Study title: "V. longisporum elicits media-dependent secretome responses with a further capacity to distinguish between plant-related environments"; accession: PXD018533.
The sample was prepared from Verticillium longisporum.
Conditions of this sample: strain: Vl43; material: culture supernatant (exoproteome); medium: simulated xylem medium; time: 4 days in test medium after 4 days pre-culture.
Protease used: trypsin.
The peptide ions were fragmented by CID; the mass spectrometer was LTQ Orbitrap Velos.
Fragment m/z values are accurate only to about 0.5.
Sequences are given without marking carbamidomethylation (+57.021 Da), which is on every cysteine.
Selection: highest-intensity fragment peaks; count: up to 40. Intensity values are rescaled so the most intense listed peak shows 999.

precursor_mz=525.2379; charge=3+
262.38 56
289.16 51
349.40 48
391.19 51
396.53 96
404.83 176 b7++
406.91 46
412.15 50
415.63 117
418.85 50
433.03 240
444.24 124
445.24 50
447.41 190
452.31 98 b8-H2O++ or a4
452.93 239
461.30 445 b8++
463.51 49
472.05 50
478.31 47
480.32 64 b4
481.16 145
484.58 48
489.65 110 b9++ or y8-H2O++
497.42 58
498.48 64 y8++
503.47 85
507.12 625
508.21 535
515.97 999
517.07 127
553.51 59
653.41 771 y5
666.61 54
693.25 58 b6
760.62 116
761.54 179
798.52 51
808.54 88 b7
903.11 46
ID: NNHNVNDIGYEER
How sure: firm, 99%
Chemical formula: C64H96N22O25 | Error: +0.1 ppm | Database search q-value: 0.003